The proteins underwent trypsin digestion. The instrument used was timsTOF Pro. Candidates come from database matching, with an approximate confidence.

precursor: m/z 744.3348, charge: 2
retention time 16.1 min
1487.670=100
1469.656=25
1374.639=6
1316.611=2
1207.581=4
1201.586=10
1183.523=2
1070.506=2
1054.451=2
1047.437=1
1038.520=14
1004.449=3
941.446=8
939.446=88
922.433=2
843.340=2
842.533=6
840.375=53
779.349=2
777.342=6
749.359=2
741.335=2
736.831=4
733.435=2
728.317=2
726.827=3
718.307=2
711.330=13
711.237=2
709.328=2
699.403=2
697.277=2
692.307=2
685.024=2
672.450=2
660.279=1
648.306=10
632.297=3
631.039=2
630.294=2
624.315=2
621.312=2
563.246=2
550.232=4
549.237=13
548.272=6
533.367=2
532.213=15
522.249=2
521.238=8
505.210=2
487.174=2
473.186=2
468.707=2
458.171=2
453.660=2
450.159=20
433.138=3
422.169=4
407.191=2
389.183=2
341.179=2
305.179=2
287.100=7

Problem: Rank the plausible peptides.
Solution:
1. NGDYVVEYNETGK (99%)

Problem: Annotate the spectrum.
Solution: b3 at 287.100, y3 at 305.179, a4 at 422.169, b4-NH3 at 433.138, b4 at 450.159, a5 at 521.238, b5-NH3 at 532.213, y5 at 548.272, b5 at 549.237, b6-H2O at 630.294, b6 at 648.306, y6 at 711.330, b7 at 777.342, y7 at 840.375, y8-NH3 at 922.433, y8 at 939.446, y9 at 1038.520, b9 at 1054.451, y10 at 1201.586, y11 at 1316.611, precursor at 1487.670

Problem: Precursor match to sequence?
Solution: The error is -1.7 ppm relative to the theoretical m/z of 744.3361.

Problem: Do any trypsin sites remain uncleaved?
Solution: There are none.

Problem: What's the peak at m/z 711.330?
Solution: You are looking at y6 at m/z 711.330, which corresponds to the last 6 residues (YNETGK), charge 1+.

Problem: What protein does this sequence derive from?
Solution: Tudor domain-containing protein (L916_08014, W2J582), residues 41 to 53 (shared; other genes: 4).